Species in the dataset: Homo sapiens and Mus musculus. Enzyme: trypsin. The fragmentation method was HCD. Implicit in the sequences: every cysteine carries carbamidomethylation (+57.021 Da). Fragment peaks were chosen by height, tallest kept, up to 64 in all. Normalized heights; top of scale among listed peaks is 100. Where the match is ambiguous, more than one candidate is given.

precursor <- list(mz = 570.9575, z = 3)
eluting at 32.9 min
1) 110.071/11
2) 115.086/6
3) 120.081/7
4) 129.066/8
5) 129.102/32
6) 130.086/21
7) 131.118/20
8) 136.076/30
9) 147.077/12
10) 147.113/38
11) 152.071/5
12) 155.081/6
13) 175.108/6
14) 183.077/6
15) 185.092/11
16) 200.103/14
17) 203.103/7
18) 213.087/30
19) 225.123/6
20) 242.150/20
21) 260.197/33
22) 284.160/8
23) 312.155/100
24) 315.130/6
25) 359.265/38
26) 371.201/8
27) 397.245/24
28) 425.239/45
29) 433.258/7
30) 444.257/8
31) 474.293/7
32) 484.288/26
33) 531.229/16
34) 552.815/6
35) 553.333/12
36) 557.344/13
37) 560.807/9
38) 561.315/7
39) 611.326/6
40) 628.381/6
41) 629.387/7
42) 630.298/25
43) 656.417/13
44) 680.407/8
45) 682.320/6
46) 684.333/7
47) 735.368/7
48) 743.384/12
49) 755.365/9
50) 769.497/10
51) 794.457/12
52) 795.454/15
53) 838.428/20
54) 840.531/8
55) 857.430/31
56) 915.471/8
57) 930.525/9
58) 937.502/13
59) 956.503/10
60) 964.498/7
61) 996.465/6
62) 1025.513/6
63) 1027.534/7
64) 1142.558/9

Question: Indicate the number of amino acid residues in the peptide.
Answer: 15 residues long.

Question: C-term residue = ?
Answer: Lysine, written K.

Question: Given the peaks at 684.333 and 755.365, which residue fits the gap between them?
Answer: The observed gap, 71.032, agrees with the residue mass of alanine (A), 71.037.

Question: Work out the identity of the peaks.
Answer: 110.071: imm(H); 129.102: y1-H2O; 130.086: y1-NH3; 147.113: y1; 225.123: b2-NH3; 242.150: b2; 315.130: int(QDA); 371.201: y3; 531.229: y4; 630.298: y5; 684.333: b6; 735.368: y13++; 743.384: y6; 755.365: b7; 857.430: y7; 956.503: y8; 1027.534: y9; 1142.558: y10

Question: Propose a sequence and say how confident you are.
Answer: LQAQQDAVNIVCHSK
Confidence: confident
Probable second peptide in the scan: ATQALVLAPTR, 2+, precursor 570.84. Ions: 444.257: y4; 557.344: y5; 769.497: y7; 840.531: y8